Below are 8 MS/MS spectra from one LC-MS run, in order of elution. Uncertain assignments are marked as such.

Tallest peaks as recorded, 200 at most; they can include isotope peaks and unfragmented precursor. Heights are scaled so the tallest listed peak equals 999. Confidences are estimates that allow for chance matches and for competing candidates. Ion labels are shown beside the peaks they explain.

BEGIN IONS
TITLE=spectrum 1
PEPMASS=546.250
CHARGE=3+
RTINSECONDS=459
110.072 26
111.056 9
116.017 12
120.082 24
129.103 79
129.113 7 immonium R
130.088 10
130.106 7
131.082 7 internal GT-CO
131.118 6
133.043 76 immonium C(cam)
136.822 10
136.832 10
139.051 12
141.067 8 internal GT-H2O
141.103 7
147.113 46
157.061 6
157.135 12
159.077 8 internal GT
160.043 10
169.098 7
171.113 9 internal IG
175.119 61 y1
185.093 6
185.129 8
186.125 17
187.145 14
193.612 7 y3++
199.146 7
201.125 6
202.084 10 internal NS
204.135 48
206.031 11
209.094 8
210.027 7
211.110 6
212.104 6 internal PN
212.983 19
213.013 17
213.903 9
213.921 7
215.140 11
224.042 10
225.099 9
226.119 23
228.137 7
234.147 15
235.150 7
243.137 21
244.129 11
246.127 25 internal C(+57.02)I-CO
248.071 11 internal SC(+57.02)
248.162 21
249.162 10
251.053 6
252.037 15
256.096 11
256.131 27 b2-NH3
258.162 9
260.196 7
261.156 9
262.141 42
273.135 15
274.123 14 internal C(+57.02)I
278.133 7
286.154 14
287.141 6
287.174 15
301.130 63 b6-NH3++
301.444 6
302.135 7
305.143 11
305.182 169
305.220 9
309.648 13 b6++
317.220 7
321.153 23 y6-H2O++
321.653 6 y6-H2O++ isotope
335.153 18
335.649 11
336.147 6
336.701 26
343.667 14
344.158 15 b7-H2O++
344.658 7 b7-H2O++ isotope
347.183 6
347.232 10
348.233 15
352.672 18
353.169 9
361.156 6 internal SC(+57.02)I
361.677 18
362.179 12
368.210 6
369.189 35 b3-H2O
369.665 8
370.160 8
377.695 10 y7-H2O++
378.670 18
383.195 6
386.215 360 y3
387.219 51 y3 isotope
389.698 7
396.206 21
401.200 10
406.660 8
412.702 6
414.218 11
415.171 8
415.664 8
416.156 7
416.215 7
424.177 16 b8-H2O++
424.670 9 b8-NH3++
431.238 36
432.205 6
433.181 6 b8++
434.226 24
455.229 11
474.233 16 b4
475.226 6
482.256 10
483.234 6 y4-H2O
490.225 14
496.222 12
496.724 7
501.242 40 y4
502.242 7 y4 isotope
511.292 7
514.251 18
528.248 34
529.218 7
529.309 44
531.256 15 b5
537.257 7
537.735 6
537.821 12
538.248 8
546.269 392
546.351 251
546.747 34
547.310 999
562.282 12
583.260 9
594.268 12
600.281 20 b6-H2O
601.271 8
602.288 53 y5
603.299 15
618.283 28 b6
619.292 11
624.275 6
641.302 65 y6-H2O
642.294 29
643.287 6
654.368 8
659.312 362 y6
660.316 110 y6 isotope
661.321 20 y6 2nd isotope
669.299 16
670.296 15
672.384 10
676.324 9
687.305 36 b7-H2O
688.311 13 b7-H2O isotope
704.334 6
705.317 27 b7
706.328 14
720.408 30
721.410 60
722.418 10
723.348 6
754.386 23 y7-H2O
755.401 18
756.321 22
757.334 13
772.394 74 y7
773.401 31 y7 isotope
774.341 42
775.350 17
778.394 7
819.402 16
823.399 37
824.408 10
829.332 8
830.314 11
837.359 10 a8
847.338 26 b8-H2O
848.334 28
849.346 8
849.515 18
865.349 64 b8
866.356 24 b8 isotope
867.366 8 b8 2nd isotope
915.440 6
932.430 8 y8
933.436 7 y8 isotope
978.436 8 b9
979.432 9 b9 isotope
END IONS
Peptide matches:
1) (+57.02)-SKNSGSSC(+57.02)IGTDPNR (prob. 0.40)
2) SK(+57.02)NSGSSC(+57.02)IGTDPNR (prob. 0.30)
Neutral mass: 1635.728 Da

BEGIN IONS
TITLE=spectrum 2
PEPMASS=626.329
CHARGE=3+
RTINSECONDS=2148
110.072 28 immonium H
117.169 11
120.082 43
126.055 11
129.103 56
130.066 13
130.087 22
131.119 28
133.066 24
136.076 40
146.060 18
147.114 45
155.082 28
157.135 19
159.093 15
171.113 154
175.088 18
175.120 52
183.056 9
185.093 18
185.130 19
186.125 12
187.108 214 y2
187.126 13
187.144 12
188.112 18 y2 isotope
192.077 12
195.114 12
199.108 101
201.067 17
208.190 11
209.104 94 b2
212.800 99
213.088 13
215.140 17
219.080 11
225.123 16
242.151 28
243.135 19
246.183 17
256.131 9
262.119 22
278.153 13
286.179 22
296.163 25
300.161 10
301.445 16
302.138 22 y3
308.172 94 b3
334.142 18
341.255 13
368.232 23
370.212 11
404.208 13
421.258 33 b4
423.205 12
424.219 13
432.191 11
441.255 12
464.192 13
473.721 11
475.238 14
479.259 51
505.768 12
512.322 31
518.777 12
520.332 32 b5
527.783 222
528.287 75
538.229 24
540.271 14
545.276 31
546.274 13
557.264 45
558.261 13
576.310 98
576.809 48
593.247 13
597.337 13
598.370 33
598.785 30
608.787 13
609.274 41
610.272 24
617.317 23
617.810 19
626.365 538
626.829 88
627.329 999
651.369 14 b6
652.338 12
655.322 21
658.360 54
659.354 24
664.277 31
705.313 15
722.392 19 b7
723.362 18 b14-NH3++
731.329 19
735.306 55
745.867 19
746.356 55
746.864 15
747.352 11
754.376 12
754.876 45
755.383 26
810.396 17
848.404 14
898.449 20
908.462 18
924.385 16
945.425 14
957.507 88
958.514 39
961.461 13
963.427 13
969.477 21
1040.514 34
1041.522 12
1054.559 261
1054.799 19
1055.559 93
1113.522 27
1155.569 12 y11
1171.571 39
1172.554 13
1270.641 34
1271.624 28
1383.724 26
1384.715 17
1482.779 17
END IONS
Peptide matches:
1) AHVIVMAATNRPNSIDPA (prob. 0.85)
Mods: none
Organism: Danio rerio
Neutral mass: 1875.965 Da
Termini: one end was not made by the enzyme

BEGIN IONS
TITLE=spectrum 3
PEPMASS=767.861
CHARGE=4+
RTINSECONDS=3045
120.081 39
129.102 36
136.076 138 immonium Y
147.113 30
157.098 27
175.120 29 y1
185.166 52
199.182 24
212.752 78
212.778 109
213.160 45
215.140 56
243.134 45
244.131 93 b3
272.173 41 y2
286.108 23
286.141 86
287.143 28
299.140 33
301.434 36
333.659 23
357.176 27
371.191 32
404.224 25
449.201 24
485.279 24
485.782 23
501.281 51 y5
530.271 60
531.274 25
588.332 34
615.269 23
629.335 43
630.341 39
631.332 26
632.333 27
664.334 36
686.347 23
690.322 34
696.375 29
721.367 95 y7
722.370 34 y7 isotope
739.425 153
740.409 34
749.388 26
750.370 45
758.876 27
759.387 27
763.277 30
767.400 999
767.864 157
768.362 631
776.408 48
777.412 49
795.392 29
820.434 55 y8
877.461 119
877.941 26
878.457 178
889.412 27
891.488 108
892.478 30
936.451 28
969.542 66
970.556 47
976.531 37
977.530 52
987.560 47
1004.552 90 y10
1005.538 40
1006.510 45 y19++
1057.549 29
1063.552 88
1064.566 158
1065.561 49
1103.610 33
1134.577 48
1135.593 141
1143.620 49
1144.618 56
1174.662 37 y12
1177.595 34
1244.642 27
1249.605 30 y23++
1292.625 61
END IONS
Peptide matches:
1) SGVYYDPNC(+57.02)N(+0.98)KEDVNHAVLAVGYGATPR with an M+1 precursor (prob. 0.40)
2) SGVYYDPNC(+57.02)NKEDVN(+0.98)HAVLAVGYGATPR with an M+1 precursor (prob. 0.30)
3) SGVYYDPN(+0.98)C(+57.02)NKEDVNHAVLAVGYGATPR with an M+1 precursor (prob. 0.15)
Organism: Danio rerio
Neutral mass: 3067.415 Da (M+1 peak)

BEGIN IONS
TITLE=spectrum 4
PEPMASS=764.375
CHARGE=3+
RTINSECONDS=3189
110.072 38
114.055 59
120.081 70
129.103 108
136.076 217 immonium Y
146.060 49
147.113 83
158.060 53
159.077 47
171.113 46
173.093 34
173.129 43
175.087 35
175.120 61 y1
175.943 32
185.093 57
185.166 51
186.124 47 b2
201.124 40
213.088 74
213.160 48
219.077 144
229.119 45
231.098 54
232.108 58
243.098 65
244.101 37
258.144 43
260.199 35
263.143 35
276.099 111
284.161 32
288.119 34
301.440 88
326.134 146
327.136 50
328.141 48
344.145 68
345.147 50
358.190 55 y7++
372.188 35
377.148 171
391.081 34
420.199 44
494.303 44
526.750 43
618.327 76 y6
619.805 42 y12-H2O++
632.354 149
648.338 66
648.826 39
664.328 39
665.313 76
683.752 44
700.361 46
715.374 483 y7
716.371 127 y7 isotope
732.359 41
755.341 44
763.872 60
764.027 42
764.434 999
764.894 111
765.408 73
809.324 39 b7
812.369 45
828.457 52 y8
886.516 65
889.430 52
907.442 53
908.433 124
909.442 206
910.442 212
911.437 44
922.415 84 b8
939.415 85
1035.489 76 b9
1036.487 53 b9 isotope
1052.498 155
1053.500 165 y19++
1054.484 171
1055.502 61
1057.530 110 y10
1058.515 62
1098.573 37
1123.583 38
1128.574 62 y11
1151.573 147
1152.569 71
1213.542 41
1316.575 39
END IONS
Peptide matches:
1) GKSEYEDILQAN(+0.98)NLPSSATPR (prob. 0.60)
2) GKSEYEDILQANN(+0.98)LPSSATPR (prob. 0.40)
Neutral mass: 2290.103 Da

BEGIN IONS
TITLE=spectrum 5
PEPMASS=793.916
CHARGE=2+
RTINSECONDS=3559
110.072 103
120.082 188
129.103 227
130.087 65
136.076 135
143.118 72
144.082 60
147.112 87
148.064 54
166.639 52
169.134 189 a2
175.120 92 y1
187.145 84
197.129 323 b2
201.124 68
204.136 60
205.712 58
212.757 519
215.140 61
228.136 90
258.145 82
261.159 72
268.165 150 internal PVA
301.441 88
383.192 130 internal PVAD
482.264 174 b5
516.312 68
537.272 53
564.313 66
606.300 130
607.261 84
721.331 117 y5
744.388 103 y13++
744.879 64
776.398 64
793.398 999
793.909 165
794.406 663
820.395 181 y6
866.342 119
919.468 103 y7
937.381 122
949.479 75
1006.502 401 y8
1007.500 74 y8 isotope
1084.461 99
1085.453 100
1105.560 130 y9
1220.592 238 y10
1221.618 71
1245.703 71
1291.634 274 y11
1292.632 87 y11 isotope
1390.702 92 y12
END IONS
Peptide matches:
1) VPVADVSVVD(+57.02)LTC(+57.02)R (prob. 0.40)
Neutral mass: 1585.817 Da

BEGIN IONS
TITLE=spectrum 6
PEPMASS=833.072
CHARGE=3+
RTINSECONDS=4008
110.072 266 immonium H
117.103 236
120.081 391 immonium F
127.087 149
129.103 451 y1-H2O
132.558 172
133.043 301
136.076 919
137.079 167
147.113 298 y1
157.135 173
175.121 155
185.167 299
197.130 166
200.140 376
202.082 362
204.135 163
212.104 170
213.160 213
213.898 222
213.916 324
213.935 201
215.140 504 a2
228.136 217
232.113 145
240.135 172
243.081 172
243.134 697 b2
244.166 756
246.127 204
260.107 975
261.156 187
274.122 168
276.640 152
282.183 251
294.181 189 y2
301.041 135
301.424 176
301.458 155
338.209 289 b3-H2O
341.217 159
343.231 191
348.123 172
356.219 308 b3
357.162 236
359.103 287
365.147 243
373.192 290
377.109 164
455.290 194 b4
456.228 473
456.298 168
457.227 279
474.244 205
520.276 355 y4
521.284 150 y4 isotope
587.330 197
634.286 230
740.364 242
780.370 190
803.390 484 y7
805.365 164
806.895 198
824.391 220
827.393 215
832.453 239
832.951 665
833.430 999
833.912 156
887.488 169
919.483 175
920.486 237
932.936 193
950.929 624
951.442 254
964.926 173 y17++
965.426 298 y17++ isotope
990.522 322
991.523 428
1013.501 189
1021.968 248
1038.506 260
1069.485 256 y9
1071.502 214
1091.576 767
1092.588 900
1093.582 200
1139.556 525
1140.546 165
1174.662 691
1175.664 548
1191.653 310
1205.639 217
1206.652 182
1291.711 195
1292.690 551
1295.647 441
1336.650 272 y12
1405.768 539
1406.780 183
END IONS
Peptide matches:
1) ELLVLEM(+15.99)SDNPGIHEPGEPEFK with an M+1 precursor (prob. 0.80)
2) ELLVLEMSDNP(+15.99)GIHEPGEPEFK with an M+1 precursor (prob. 0.05)
Organism: Danio rerio
Neutral mass: 2496.194 Da (M+1 peak)

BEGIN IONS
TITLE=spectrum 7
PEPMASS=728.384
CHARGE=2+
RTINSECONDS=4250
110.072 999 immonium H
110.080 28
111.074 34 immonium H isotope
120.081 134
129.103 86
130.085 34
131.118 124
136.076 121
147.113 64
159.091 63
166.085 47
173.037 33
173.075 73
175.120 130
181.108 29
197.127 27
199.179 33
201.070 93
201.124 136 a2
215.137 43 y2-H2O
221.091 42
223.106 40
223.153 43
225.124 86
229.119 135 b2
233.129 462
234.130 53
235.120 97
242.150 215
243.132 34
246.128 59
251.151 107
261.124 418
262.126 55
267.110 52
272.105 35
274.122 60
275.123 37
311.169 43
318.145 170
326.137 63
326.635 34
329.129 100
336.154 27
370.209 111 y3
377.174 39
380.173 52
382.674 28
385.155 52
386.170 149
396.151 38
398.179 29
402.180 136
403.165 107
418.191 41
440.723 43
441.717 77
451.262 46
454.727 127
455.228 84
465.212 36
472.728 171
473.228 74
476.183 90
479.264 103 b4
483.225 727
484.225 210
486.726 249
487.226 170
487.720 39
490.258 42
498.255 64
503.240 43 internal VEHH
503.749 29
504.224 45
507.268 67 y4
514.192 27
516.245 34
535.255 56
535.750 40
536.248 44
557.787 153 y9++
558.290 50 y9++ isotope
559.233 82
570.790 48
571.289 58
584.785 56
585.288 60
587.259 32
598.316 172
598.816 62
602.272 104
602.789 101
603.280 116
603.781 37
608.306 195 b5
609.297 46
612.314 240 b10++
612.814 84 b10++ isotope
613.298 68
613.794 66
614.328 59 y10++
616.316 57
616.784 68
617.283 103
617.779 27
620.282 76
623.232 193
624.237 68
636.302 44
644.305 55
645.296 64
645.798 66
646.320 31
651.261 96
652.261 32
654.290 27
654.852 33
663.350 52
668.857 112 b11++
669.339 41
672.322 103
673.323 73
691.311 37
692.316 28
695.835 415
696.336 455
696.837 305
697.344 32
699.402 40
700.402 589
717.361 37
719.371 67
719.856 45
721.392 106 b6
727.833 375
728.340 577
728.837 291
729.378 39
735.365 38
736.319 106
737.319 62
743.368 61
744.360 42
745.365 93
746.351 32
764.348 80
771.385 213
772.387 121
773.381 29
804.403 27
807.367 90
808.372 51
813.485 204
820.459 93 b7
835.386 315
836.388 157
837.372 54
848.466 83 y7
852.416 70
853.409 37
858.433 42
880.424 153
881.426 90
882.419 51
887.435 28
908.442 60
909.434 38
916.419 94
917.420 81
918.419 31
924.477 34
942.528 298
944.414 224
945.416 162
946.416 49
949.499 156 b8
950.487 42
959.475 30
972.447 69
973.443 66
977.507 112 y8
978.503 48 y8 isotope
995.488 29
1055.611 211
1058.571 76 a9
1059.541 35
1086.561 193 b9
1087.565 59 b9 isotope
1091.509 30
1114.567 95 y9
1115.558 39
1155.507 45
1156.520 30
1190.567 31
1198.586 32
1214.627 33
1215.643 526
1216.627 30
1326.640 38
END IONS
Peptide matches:
1) DLLHELVEHHLT (prob. 0.99)
Mods: none
Organism: Danio rerio
Neutral mass: 1454.753 Da
Termini: one end was not made by the enzyme

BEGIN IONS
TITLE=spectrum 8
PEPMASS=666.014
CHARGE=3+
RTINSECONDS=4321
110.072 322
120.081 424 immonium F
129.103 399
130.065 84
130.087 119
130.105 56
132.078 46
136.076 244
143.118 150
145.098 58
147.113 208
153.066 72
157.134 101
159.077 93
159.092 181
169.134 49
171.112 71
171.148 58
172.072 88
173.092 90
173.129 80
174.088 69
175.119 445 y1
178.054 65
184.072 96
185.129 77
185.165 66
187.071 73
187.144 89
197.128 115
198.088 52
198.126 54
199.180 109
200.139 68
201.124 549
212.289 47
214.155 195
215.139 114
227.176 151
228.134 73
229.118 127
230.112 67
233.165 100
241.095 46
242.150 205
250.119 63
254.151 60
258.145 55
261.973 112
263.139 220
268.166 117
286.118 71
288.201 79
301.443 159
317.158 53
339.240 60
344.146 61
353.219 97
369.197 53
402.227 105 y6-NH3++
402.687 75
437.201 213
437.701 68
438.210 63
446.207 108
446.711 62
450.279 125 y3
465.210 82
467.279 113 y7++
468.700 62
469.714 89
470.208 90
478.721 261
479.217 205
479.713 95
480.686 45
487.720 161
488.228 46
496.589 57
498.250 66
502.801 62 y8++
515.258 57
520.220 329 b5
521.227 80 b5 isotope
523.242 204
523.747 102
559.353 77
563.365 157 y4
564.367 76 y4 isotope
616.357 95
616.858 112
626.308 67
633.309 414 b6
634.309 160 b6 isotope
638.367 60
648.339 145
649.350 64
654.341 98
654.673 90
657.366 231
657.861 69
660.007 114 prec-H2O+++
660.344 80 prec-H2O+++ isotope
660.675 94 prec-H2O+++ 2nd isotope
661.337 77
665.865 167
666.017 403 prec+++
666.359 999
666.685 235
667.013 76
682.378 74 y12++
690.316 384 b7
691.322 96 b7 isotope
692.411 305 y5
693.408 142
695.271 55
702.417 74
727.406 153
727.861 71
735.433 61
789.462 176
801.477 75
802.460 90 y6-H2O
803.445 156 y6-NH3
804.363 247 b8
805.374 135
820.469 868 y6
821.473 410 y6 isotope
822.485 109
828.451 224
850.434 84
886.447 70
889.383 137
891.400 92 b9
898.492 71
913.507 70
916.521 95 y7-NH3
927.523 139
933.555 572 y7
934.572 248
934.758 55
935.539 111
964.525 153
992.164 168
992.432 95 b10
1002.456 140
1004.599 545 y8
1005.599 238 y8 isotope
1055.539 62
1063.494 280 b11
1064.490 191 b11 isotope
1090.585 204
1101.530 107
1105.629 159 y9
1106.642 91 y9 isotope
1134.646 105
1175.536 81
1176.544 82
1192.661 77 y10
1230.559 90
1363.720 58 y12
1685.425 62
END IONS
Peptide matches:
1) M(+15.99)AAT(-18.01)FIGNSTAIQELFKR (prob. 0.75)
Neutral mass: 1995.020 Da

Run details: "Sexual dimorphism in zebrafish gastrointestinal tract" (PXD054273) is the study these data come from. Derived from Danio rerio. Sample conditions: material: gastrointestinal tract. Enzymatic digestion was performed using trypsin. Note that the data were acquired on Q Exactive HF with HCD fragmentation.